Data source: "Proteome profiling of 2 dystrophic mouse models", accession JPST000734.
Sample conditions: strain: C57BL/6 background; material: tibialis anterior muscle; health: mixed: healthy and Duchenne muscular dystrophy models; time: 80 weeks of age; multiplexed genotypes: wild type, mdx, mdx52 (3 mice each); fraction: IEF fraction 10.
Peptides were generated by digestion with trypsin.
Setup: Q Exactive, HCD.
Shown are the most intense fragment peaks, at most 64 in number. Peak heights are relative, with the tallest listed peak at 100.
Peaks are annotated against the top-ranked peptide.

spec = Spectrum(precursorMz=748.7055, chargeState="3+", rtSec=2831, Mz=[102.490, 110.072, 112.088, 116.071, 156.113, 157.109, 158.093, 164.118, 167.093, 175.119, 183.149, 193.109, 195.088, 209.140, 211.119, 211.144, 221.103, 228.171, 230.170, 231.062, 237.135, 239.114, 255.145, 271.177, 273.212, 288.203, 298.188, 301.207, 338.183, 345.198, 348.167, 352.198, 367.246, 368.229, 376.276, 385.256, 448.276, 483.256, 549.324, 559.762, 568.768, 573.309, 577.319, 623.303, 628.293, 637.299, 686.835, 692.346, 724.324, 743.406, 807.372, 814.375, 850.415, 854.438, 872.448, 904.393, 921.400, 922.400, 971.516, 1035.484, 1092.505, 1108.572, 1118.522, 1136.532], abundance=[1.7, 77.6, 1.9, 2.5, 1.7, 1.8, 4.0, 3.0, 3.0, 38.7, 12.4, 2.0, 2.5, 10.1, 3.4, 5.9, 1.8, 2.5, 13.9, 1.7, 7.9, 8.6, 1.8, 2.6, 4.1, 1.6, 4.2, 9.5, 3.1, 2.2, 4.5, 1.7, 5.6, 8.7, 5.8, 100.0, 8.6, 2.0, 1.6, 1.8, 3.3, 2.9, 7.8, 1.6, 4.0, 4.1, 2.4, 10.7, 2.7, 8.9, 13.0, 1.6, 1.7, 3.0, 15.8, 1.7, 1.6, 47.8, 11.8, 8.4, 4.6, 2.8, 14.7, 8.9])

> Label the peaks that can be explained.
y1 175.119
y2 288.203
y3 385.256
y7 743.406
y8 872.448
y9 971.516
y10 1108.572
b1 301.207
b2 448.276
b3 577.319
b4 692.346
b5 807.372
b6 922.400
b7 1035.484
b8 1136.532
b9^2 637.299
b10^2 686.835
y1-H2O 157.109
y1-NH3 158.093
y2-NH3 271.177
y3-H2O 367.246
y3-NH3 368.229
y4-NH3 483.256
y8-H2O 854.438
b6-H2O 904.393
b8-H2O 1118.522
b9-H2O^2 628.293
b13-H2O^2 814.375
a1 273.212
a3 549.324
internal-PI-CO 183.149
internal-HV-CO 209.140
internal-TH-CO 211.119
internal-PI 211.144
internal-TH-H2O 221.103
internal-DD 231.062
internal-HV 237.135
internal-TH 239.114
internal-THV 338.183
internal-ITH 352.198
H immonium 110.072
R-NH3 immonium 112.088
cleaved tag 230.170

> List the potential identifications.
(+229.16)-AFEDDDITHVEGSVDPIR
P(correct): 99%